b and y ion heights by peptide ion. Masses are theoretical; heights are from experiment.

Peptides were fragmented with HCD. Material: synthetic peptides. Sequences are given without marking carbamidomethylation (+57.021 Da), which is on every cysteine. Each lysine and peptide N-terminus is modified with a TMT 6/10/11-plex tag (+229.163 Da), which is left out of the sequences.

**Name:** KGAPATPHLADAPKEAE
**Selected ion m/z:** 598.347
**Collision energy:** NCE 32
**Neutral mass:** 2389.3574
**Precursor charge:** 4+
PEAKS
  148.06	0.03 y1
  294.22	0.02 b1++
  358.25	0.09 b3++
  401.73	0.10 y5++
  406.92	0.83 b8+++
  437.25	0.02 y6++
  442.29	0.15 b5++
  444.61	0.25 b9+++
  468.29	0.18 b10+++
  492.82	1.00 b6++
  506.63	0.73 b11+++
  530.31	0.19 b12+++
  541.34	0.03 b7++
  586.82	0.01 y9++
  609.87	0.27 b8++
  666.41	0.02 b9++
  703.88	0.03 y11++
  705.40	0.04 y4
  759.45	0.04 b11++
  794.96	0.02 b12++
  802.45	0.32 y5
  873.49	0.13 y6
  984.62	0.02 b6
  988.51	0.11 y7
  1059.55	0.16 y8
  1172.64	0.05 y9
//

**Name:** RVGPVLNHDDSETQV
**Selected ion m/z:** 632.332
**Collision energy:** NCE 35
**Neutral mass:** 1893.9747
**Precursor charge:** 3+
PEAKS
  118.09	0.07 y1
  246.14	0.10 y2
  271.68	0.01 b3++
  347.19	0.04 y3
  369.74	0.04 b5++
  386.27	0.04 b1
  426.29	0.05 b6++
  483.31	0.31 b7++
  485.34	0.02 b2
  551.84	0.24 b8++
  609.35	0.57 b9++
  666.86	1.00 b10++
  710.38	0.30 b11++
  738.48	0.05 b5
  774.90	0.68 b12++
  825.43	0.18 b13++
  851.57	0.05 b6
  889.46	0.06 b14++
  965.61	0.09 b7
//

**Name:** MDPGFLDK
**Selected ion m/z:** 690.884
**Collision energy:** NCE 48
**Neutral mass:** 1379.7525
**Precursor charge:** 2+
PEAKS
  361.21	0.39 b1
  376.28	0.65 y1
  476.24	1.00 b2
  491.30	0.14 y2
  573.29	0.02 b3
  604.39	0.09 y3
  630.31	0.08 b4
  751.46	0.03 y4
  777.38	0.04 b5
  808.48	0.04 y5
  890.46	0.01 b6
  905.53	0.12 y6
  1005.49	0.02 b7
//

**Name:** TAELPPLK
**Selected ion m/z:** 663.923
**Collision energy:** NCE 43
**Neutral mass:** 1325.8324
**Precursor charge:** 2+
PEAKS
  331.22	0.22 b1
  342.24	0.03 y4++
  376.28	0.34 y1
  402.26	0.23 b2
  489.36	0.07 y2
  531.30	1.00 b3
  586.41	0.38 y3
  644.38	0.31 b4
  683.47	0.82 y4
  741.43	0.04 b5
  796.55	0.07 y5
  996.63	0.01 y7
//

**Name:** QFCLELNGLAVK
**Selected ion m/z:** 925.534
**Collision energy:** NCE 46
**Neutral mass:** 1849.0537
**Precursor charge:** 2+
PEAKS
  358.23	1.00 b1
  376.28	0.53 y1
  475.34	0.21 y2
  505.30	0.40 b2
  546.38	0.16 y3
  659.47	0.03 y4
  665.33	0.56 b3
  716.49	0.06 y5
  778.41	0.21 b4
  830.53	0.03 y6
  907.45	0.36 b5
  943.61	0.02 y7
  1020.54	0.06 b6
  1134.58	0.04 b7
  1191.60	0.04 b8
//

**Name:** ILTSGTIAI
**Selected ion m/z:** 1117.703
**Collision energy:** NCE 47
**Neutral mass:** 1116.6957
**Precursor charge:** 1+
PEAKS
  132.10	0.01 y1
  203.14	0.01 y2
  343.25	1.00 b1
  456.34	0.37 b2
  557.39	0.14 b3
  644.42	0.08 b4
  701.44	0.07 b5
  802.49	0.01 b6
//

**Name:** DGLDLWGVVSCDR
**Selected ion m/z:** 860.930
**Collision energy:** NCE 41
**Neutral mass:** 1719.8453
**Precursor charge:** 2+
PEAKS
  175.12	0.75 y1
  290.15	0.08 y2
  345.20	0.37 b1
  402.22	0.24 b2
  515.30	0.13 b3
  537.21	0.09 y4
  630.33	1.00 b4
  636.28	0.08 y5
  735.35	0.04 y6
  743.41	0.29 b5
  792.37	0.14 y7
  929.49	0.10 b6
  978.45	0.11 y8
  986.51	0.31 b7
  1085.58	0.07 b8
  1091.53	0.26 y9
  1206.56	0.06 y10
  1376.66	0.12 y12
//

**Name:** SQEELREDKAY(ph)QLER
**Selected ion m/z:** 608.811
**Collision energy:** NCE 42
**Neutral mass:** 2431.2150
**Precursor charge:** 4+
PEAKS
  175.12	0.57 y1
  304.16	0.09 y2
  317.20	0.07 b1
  417.25	0.05 y3
  445.26	0.15 b2
  486.77	0.07 b6++
  525.29	0.03 b9+++
  545.30	0.09 y4
  548.97	0.11 b10+++
  574.30	0.29 b3
  577.30	0.21 y11+++
  608.80	1.00 b8++
  620.31	0.03 y12+++
  629.98	0.06 b11+++
  663.33	0.09 y13+++
  666.33	0.05 y8++
  672.67	0.08 b12+++
  703.35	0.36 b4
  710.36	0.05 b13+++
  730.85	0.05 y9++
  753.38	0.11 b14+++
  788.33	0.05 y5
  816.43	0.05 b5
  859.37	0.05 y6
//

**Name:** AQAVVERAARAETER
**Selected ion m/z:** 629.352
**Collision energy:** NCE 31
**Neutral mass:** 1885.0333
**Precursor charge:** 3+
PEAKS
  175.12	1.00 y1
  301.21	0.11 b1
  304.16	0.03 y2
  405.21	0.17 y3
  429.27	0.06 b2
  452.24	0.06 y8++
  492.30	0.11 b7++
  500.30	0.08 b3
  527.81	0.02 b8++
  530.29	0.36 y9++
  534.25	0.02 y4
  563.33	0.03 b9++
  599.37	0.09 b4
  605.29	0.06 y5
  641.38	0.11 b10++
  644.34	0.02 y11++
  676.90	0.03 b11++
  693.88	0.02 y12++
  698.44	0.06 b5
  729.39	0.03 y13++
  741.42	0.12 b12++
  791.95	0.03 b13++
  793.42	0.06 y14++
  827.48	0.12 b6
  856.47	0.65 b14++
  903.46	0.03 y8
//

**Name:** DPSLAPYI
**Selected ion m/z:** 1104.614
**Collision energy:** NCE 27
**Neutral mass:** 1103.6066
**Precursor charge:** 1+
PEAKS
  345.20	0.19 b1
  392.22	0.07 y3
  442.25	0.01 b2
  463.26	0.01 y4
  529.28	0.06 b3
  642.37	0.31 b4
  713.40	1.00 b5
  760.42	0.09 y7
  810.46	0.02 b6
  973.52	0.07 b7
//

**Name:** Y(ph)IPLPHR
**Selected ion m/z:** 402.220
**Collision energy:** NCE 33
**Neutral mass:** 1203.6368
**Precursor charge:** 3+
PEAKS
  175.12	0.23 y1
  205.12	0.14 y3++
  312.18	0.09 y2
  409.23	0.80 y3
  473.20	0.23 b1
  522.31	0.03 y4
  586.28	1.00 b2
  619.37	0.04 y5
  683.34	0.04 b3
  796.42	0.04 b4
//

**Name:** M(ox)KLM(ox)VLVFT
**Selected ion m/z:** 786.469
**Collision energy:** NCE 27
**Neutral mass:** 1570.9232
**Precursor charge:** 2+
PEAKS
  267.13	0.04 y2
  497.80	0.03 b4++
  547.33	0.10 b5++
  603.87	0.41 b6++
  653.41	1.00 b7++
  726.94	0.55 b8++
  994.58	0.01 b4
  1093.65	0.02 b5
  1206.74	0.02 b6
  1305.80	0.02 b7
//